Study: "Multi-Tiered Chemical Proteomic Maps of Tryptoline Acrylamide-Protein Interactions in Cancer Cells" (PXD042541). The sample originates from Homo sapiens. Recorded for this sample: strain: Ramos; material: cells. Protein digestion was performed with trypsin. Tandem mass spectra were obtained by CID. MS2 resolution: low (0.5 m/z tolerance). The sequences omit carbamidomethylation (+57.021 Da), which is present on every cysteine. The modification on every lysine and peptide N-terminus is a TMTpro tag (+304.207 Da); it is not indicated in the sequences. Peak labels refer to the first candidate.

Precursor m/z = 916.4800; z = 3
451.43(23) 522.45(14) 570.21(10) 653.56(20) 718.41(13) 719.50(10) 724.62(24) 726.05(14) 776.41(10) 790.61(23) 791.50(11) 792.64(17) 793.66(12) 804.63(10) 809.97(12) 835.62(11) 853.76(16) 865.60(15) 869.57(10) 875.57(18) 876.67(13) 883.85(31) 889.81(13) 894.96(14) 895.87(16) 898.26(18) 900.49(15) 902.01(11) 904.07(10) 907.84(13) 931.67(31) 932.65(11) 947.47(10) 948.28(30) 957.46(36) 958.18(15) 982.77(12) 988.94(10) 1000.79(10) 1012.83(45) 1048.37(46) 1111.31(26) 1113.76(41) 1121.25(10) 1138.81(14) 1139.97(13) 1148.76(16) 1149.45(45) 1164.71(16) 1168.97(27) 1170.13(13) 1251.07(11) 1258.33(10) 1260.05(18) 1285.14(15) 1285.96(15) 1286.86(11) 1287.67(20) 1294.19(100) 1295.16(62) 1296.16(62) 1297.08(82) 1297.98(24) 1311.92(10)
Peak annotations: 451.43 is y1 +K, 522.45 is y2 +A, 653.56 is y3 +M, 724.62 is y4 +A, 853.76 is y5 +E, 982.77 is y6 +E, 1168.97 is y7 +W, 865.60 is y9 2+ +KE, 1148.76 is y14 2+, 931.67 is b5, 726.05 is b7 2+ +SK, 790.61 is b8 2+ +E, 883.85 is b9 2+ +W, 948.28 is b10 2+ +E, 1012.83 is b11 2+ +E, 1048.37 is b12 2+ +A, 1113.76 is b13 2+ +M, 1149.45 is b14 2+ +A, 835.62 is y5-H2O, 932.65 is b5 iso1, 1170.13 is y7 iso1
Matches: {"FSYNDSKEWEEAMAK": 0.99}
PTMs: only the fixed ones
Formula: C105[13C]21H190N22[15N]6O37S
Calculated mass: 2746.4094 Da
Error: +3.2 ppm
Cleavages seen: 11 of 14
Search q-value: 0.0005
Protein match: LIM domain only protein 7 (LMO7, Q8WWI1)
Protein positions: 1096-1110
Organism: Homo sapiens
Residues whose order the peaks leave open: S2-D5